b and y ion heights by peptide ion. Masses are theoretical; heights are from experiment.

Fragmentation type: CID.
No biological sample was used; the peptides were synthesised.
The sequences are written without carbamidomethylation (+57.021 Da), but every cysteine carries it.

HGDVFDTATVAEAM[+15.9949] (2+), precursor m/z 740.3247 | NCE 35
237.090 2 y2
437.170 6 y4
472.709 1 b9(2+)
522.243 1 b10(2+)
536.238 2 y5
556.251 1 b5
557.762 2 b11(2+)
622.283 4 b12(2+)
637.286 3 y6
657.802 15 b13(2+)
671.278 2 b6
708.323 100 y7
843.363 5 b8
924.398 1 y9
944.411 3 b9
1043.479 13 b10
1114.516 5 b11
1243.559 5 b12
1314.596 3 b13

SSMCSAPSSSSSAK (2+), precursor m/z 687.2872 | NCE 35
305.182 1 y3
306.112 1 b3
392.214 2 y4
466.142 6 b4
479.246 3 y5
534.735 14 y11(2+)
553.174 4 b5
566.278 4 y6
600.255 26 y12(2+)
624.212 22 b6
643.771 3 y13(2+)
653.310 3 y7
750.363 100 y8
808.296 2 b8
821.400 19 y9
895.328 1 b9
908.432 26 y10
982.360 2 b10
1068.463 12 y11
1069.392 8 b11
1156.425 1 b12
1227.462 2 b13

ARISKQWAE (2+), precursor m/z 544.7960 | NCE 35
219.098 10 y2
228.146 9 b2
278.682 1 b5(2+)
341.230 10 b3
342.711 4 b6(2+)
374.685 1 y6(2+)
405.177 14 y3
428.262 24 b4
431.227 4 y7(2+)
435.751 41 b7(2+)
471.269 100 b8(2+)
509.277 6 y8(2+)
533.235 8 y4
556.357 38 b5
661.330 3 y5
684.415 52 b6
748.362 4 y6
861.446 7 y7
870.494 15 b7
941.532 5 b8

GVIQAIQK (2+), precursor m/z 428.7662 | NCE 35
147.113 10 y1
157.097 9 b2
270.181 13 b3
275.171 7 y2
350.721 100 y6(2+)
388.255 7 y3
398.240 7 b4
459.293 20 y4
469.277 7 b5
582.361 14 b6
587.351 42 y5
700.435 47 y6
710.420 30 b7

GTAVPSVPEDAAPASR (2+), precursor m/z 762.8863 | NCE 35
329.182 12 b4
430.241 10 y4
457.222 2 y9(2+)
501.278 3 y5
513.267 2 b6
572.315 3 y6
598.799 100 y12(2+)
612.335 27 b7
648.333 10 y13(2+)
687.342 1 y7
913.437 80 y9
1012.506 3 y10
1024.495 2 b11
1095.532 7 b12
1099.538 3 y11
1196.591 87 y12

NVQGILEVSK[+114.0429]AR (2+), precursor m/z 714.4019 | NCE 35
214.119 2 b2
246.156 14 y2
342.177 12 b3
399.199 14 b4
402.222 2 y6(2+)
458.764 2 y7(2+)
488.294 38 y3
512.283 23 b5
515.306 2 y8(2+)
543.817 4 y9(2+)
575.326 77 y4
591.828 10 b10(2+)
607.846 84 y10(2+)
625.367 16 b6
627.346 6 b11(2+)
657.380 43 y11(2+)
674.394 48 y5
754.409 12 b7
803.437 59 y6
853.478 22 b8
916.521 100 y7
940.510 19 b9
1029.605 10 y8
1086.627 43 y9
1182.648 13 b10
1214.685 14 y10
1253.685 11 b11

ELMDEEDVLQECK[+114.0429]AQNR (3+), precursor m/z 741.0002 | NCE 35
243.134 7 b2
244.632 1 y4(2+)
289.162 6 y2
365.701 4 y5(2+)
374.174 11 b3
417.220 11 y3
445.717 12 y6(2+)
488.258 17 y4
489.201 10 b4
510.238 30 y7(2+)
574.267 27 y8(2+)
618.244 9 b5
630.809 69 y9(2+)
680.344 26 y10(2+)
730.395 9 y5
747.287 1 b6
802.378 100 y12(2+)
862.313 6 b7
867.371 57 b13(2+)
890.426 10 y6
902.890 7 b14(2+)
924.413 95 y14(2+)
961.382 6 b8
966.919 12 b15(2+)
989.933 87 y15(2+)
1019.469 8 y7
1023.941 6 b16(2+)
1046.475 5 y16(2+)
1074.466 4 b9
1147.527 4 y8
1331.567 1 b11

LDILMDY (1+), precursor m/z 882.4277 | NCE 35
297.108 6 y2
342.202 32 b3
428.149 11 y3
455.286 32 b4
541.233 20 y4
586.327 76 b5
654.317 10 y5
701.354 100 b6

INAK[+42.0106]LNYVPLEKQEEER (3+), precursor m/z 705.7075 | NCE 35
228.134 4 b2
281.627 1 y4(2+)
299.171 6 b3
304.162 2 y2
409.704 2 y6(2+)
430.237 1 b7(2+)
433.204 1 y3
469.277 7 b4
562.247 1 y4
579.293 34 y9(2+)
582.361 5 b5
628.828 9 y10(2+)
649.361 1 b11(2+)
690.305 2 y5
696.404 9 b6
767.381 51 y12(2+)
818.400 2 y6
823.923 36 y13(2+)
841.959 2 b14(2+)
859.467 2 b7
906.481 1 b15(2+)
908.976 42 y14(2+)
944.494 100 y15(2+)
947.443 1 y7
958.536 3 b8
971.002 1 b16(2+)
1001.516 17 y16(2+)
1157.580 7 y9

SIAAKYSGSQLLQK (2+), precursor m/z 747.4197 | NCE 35
272.160 15 b3
275.171 6 y2
343.198 12 b4
388.255 12 y3
471.293 9 b5
501.340 6 y4
553.796 3 b11(2+)
576.325 20 y10(2+)
610.338 3 b12(2+)
611.843 21 y11(2+)
629.398 3 y5
634.356 21 b6
647.362 51 y12(2+)
674.367 3 b13(2+)
716.430 14 y6
721.388 13 b7
773.452 32 y7
778.409 3 b8
860.484 59 y8
993.500 9 b10
1023.547 100 y9
1106.584 14 b11
1151.642 15 y10
1219.668 16 b12
1222.679 11 y11
1293.716 5 y12
1347.727 10 b13

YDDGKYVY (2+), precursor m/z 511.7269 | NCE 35
182.081 50 y1
279.098 21 b2
281.150 6 y2
290.124 3 b5(2+)
371.656 11 b6(2+)
394.124 5 b3
421.190 56 b7(2+)
430.195 8 y7(2+)
444.213 2 y3
451.146 2 b4
572.308 1 y4
579.241 9 b5
629.329 7 y5
742.304 9 b6
744.356 40 y6
841.373 100 b7
859.383 8 y7

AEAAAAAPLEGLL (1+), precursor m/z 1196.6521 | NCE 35
414.198 2 b5
485.235 4 b6
556.273 11 b7
641.387 100 y6
653.325 1 b8
712.424 23 y7
766.409 9 b9
783.461 6 y8
854.498 5 y9
895.452 25 b10
925.535 4 y10
952.473 16 b11
996.572 4 y11
1065.557 98 b12

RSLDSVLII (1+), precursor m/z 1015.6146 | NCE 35
357.224 5 b3
472.251 100 b4
559.283 8 b5
658.352 6 b6
771.436 23 b7
884.520 38 b8